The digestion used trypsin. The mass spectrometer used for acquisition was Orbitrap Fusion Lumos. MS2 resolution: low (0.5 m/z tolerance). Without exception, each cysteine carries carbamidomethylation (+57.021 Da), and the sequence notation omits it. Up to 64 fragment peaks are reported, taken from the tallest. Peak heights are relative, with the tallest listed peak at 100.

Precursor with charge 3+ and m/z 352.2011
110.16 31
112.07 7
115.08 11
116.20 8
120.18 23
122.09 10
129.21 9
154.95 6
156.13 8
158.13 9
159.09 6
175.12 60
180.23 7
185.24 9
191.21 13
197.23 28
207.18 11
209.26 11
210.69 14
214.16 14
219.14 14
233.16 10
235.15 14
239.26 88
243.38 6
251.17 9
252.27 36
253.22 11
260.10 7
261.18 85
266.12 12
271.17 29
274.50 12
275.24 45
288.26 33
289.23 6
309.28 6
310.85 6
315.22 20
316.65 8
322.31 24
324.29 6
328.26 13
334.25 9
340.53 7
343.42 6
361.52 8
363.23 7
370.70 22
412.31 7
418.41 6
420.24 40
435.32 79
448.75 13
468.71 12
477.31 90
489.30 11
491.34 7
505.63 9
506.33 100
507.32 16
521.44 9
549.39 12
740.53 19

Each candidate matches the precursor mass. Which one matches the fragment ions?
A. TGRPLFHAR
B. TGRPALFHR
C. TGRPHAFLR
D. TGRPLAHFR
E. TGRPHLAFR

C - TGRPHAFLR.

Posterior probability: 0.99
Labelled peaks:
imm(H) 110.16
imm(F) 120.18
y1-NH3+ or b3++ 158.13
y1+ 175.12
y2-NH3+ 271.17
b5++ 275.24
y2+ 288.26
b6++ 310.85
b3+ 315.22
y5++ 322.31
y6++ 370.70
b4+ 412.31
y3+ 435.32
y7++ 448.75
y8++ 477.31
y4-NH3+ 489.30
y4+ 506.33
y4+ 13C 507.32
b5+ 549.39
y6+ 740.53